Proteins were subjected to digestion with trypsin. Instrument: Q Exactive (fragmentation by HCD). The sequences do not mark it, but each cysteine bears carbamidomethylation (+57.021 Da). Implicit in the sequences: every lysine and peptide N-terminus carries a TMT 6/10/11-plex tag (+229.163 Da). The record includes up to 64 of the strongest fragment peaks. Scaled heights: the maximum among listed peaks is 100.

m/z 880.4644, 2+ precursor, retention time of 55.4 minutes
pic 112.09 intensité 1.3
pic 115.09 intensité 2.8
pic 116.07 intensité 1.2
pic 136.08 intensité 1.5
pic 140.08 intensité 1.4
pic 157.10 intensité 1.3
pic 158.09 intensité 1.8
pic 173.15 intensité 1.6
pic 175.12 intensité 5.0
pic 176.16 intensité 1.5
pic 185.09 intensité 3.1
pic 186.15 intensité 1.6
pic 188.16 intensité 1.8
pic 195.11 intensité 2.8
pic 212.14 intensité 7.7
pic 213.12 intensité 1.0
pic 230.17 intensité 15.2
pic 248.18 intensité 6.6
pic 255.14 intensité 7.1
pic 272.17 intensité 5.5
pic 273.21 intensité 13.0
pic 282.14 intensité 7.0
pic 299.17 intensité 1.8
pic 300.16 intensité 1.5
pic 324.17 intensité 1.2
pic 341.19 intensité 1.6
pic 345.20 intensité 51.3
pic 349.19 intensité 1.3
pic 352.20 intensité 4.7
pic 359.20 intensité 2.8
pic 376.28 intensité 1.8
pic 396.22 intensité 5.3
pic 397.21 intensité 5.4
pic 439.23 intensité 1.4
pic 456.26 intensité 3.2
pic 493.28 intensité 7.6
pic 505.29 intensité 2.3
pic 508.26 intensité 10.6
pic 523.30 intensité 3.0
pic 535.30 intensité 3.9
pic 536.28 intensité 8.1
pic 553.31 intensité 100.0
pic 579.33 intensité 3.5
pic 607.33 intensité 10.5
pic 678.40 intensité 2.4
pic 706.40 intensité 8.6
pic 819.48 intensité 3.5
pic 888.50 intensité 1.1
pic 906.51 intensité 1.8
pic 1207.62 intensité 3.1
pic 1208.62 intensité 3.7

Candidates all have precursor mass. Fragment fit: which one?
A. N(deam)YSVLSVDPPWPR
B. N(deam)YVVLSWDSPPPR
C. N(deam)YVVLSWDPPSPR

The answer is C. Matched ions (b and y): 4 for A, 10 for B and 12 for C.

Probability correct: 0.99
Ions assigned: 175.12 (y1 +R) | 272.17 (y2 +P) | 359.20 (y3 +S) | 456.26 (y4 +P) | 553.31 (y5 +P) | 345.20 (b1 +N(deam)) | 508.26 (b2 +Y) | 607.33 (b3 +V) | 706.40 (b4 +V) | 819.48 (b5 +L) | 906.51 (b6 +S) | 1207.62 (b8 +WD) | 158.09 (y1-NH3) | 255.14 (y2-NH3) | 341.19 (y3-H2O) | 439.23 (y4-NH3) | 535.30 (y5-H2O) | 536.28 (y5-NH3) | 888.50 (b6-H2O) | 579.33 (a3) | 678.40 (a4) | 157.10 (internal PS-CO) | 185.09 (internal PS) | 195.11 (internal PP) | 282.14 (internal PPS) | 112.09 (immonium R-NH3) | 136.08 (immonium Y) | 230.17 (cleaved tag) | 1208.62 (b8 M+1)